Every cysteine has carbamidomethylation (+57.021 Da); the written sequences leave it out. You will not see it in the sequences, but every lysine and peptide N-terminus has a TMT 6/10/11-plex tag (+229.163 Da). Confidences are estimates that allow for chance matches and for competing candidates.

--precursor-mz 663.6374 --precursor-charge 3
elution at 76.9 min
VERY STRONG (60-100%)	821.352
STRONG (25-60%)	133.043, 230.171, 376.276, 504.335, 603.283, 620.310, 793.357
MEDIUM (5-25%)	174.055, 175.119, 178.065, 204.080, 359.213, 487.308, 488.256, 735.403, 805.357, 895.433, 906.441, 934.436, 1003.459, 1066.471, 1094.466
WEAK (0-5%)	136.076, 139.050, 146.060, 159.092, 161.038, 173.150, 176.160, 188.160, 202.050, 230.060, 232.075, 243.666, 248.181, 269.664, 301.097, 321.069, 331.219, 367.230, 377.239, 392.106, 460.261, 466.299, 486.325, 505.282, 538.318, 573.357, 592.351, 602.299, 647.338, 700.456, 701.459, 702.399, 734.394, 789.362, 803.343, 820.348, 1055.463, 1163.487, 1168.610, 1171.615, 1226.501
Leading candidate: EEDW(diox)ICCACQK (probable)
Modified residues: dioxidation on W4; Calculated mass: 1987.8844 Da; Intensity explained: 71%; Organism: Mus musculus; Order taken from the database: A8-C9
Explained peaks:
821.352	b4
376.276	y1
230.171	cleaved tag
133.043	imm C(cam)
603.283	b3
793.357	a4
504.335	y2
934.436	b5
735.403	y4
906.441	a5
487.308	y2-NH3
488.256	b2
895.433	y5
359.213	b1
204.080	CA-CO internal
1066.471	a6
1094.466	b6
647.338	y3-NH3
392.106	CCA internal
331.219	a1
232.075	CA internal
321.069	CC internal
1055.463	y6
486.325	y2-H2O
159.092	imm W
460.261	a2
803.343	b4-H2O

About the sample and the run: Sample species: Mus musculus. The sample: material: spinal cord, Triton X-100 insoluble fraction; extract: 0.5% Triton X-100 insoluble fraction. The digest was prepared with trypsin. Instrument for these spectra: Orbitrap Fusion Lumos.